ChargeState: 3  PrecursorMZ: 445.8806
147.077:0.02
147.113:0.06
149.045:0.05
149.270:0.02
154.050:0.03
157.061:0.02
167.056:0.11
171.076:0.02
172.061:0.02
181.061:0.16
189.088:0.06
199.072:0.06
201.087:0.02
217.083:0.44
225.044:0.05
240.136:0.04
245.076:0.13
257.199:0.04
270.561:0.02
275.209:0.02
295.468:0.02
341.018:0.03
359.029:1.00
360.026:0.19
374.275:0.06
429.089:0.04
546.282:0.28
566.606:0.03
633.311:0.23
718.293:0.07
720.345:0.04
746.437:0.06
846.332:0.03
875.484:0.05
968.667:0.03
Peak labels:
y1	147.113
y2	275.209
y3	374.275
y6	746.437
y7	875.484
y9++	546.282
b2	245.076
b6	718.293
y2-H2O	257.199
a2	217.083
Ranking:
#1 DESEEKEDVKK (99%)
Formula: C54H90N14O25 | Monoisotopic mass: 1334.6202 Da | Precursor mass error: -0.1 ppm | Share of listed intensity explained: 34% | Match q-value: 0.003 | Observed mass: 1334.620 Da | Residues the ladder does not order: D1-E2, S3-E4, E7-D8

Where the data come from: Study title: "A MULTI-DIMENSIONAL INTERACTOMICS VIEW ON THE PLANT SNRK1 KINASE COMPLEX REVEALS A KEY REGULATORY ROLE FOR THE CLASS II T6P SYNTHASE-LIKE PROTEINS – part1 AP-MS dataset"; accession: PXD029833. The sample analysed here came from Arabidopsis thaliana. Cleavage enzyme: trypsin.